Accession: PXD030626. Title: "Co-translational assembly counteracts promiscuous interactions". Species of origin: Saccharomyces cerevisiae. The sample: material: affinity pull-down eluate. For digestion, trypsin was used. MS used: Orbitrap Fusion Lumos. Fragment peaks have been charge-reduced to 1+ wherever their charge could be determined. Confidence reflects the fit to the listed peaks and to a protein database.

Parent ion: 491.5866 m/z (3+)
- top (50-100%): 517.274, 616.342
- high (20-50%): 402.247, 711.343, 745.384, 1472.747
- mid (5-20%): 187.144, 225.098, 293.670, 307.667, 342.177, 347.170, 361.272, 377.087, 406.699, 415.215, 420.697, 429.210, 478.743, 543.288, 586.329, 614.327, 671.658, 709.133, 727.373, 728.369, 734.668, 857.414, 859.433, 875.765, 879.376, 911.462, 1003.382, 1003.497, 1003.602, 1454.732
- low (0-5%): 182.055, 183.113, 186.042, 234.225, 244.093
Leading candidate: RKEEANEVDNLR
Probability correct: 99%
PTMs: none
Error: +0.0 ppm
Intensity explained: 70%
Backbone bonds with an ion: 6 of 11
Protein: Actin cytoskeleton-regulatory complex protein END3 (END3, P39013)
Residues: 237-248
Measured neutral mass: 1471.738 Da
Stretches of unproven order: R1-E4, N10-R12
Matched peaks:
y4: 517.274
y5: 616.342
y6: 745.384
parent: 1472.747
b6-17: 711.343
y3: 402.247
b5: 614.327
b6: 728.369
b7: 857.414
b5^2: 307.667
b7^2: 429.210
y7: 859.433
b4: 543.288
y6-18: 727.373
b7-17^2: 420.697
a5: 586.329
b8^2: 478.743
int. NE: 244.093